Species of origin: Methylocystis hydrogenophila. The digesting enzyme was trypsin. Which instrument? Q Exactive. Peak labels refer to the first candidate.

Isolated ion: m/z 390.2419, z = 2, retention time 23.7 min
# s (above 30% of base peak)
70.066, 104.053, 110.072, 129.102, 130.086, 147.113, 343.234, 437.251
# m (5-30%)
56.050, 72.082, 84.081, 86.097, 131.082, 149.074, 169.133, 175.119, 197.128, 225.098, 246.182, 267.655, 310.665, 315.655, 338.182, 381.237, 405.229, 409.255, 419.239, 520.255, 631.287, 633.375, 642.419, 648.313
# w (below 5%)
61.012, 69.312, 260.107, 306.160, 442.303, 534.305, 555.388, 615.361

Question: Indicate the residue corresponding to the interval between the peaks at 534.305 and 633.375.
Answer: That is a gap of 99.070, so it matches valine (V) (residue mass 99.068).

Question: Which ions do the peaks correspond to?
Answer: 147.113 y1, 246.182 y2, 343.234 y3, 442.303 y4, 555.388 y5, 642.419 y6, 225.098 b2, 338.182 b3, 437.251 b4, 534.305 b5, 267.655 b5(2+), 633.375 b6, 129.102 y1-H2O, 130.086 y1-NH3, 419.239 b4-H2O, 615.361 b6-H2O, 409.255 a4, 381.237 precursor-H2O(2+), 169.133 int(VP-CO), 197.128 int(VP), 70.066 P immonium, 72.082 V immonium, 84.081 K-NH3 immonium, 86.097 L/I immonium, 110.072 H immonium

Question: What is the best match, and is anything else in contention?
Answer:
* HSIVPVK - 0.99

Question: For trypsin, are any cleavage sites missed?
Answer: None present.

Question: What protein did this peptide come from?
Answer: Acetyl-CoA C-acetyltransferase (F7D13_13290, A0ABX6EJQ7, Methylocystis rosea), residues 188 to 194; it is shared, with other genes numbering 1.